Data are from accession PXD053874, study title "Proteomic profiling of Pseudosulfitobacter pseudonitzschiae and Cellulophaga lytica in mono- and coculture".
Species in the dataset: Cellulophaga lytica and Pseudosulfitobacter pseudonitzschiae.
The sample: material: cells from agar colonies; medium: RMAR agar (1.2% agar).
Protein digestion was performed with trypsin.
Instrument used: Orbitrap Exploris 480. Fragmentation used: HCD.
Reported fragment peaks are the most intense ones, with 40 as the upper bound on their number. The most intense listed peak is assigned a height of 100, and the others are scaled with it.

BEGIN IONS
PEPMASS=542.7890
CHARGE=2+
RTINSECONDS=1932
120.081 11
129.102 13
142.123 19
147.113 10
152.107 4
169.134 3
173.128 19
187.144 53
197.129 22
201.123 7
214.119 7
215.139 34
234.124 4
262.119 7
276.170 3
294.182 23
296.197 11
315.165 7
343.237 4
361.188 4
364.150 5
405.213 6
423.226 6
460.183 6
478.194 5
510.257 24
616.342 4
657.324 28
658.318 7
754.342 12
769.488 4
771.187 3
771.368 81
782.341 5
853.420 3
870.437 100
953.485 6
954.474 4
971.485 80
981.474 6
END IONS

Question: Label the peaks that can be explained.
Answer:
m/z 147.113: y1
m/z 294.182: y2
m/z 423.226: y3
m/z 510.257: y4
m/z 657.324: y5
m/z 771.368: y6
m/z 870.437: y7
m/z 971.485: y8
m/z 215.139: b2
m/z 129.102: y1-H2O
m/z 276.170: y2-H2O
m/z 405.213: y3-H2O
m/z 754.342: y6-NH3
m/z 197.129: b2-H2O
m/z 296.197: b3-H2O
m/z 187.144: a2
m/z 173.128: internal-TV-CO
m/z 201.123: internal-TV
m/z 214.119: internal-VN
m/z 234.124: internal-NF-CO
m/z 262.119: internal-NF
m/z 315.165: internal-TVN
m/z 361.188: internal-VNF
m/z 364.150: internal-FSE
m/z 478.194: internal-NFSE
m/z 120.081: Imm-F

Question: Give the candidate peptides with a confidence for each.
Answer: ITVNFSEFK - very strong, 99%